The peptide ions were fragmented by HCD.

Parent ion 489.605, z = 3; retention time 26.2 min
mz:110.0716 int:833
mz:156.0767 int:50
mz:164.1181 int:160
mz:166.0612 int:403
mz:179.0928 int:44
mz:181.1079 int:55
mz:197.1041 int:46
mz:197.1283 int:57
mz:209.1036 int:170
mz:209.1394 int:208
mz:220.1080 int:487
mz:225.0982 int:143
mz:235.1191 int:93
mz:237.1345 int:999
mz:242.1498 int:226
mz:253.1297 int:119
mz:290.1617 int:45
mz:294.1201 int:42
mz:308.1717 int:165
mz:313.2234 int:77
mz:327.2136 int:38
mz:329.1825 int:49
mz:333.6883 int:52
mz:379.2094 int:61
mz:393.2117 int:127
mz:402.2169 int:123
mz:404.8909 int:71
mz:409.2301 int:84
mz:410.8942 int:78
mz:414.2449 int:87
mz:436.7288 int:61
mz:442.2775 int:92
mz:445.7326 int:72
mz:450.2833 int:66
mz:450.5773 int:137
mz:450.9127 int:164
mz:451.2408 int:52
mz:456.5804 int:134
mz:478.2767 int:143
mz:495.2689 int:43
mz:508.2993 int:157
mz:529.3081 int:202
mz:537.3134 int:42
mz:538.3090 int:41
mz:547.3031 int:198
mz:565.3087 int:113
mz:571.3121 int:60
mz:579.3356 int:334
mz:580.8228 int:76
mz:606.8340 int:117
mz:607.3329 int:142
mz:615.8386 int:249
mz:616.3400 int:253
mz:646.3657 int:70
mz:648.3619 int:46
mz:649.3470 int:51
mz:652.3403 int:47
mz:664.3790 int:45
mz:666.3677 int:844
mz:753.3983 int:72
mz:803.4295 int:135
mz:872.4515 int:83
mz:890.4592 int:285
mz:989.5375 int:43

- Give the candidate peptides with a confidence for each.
  VHAGLVSHSAVRPH (prob. 0.99)

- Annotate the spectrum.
  110.0716: immonium H | 156.0767: y1 | 181.1079: int. HA-28 | 197.1041: int. SH-28 | 209.1036: int. HA | 209.1394: a2 | 225.0982: int. SH | 235.1191: y2-18 | 237.1345: b2 | 242.1498: int. AGL | 253.1297: y2 | 290.1617: b3-18 | 308.1717: b3 | 327.2136: int. AVR | 333.6883: y6(2+) | 379.2094: int. HAGL | 393.2117: y7-18(2+) | 402.2169: y7(2+) | 409.2301: y3 | 410.8942: y12(3+) | 414.2449: int. SAVR | 436.7288: y8-18(2+) | 445.7326: y8(2+) | 450.2833: a5 | 456.5804: y13(3+) | 478.2767: b5 | 495.2689: y9(2+) | 508.2993: y4 | 571.3121: y11-18(2+) | 579.3356: y5 | 606.8340: y12-18(2+) | 607.3329: y12-18(2+) 13C | 615.8386: y12(2+) | 616.3400: y12(2+) 13C | 646.3657: b7-18 | 648.3619: y6-18 | 649.3470: y6-17 | 664.3790: b7 | 666.3677: y6 | 803.4295: y7 | 872.4515: y8-18 | 890.4592: y8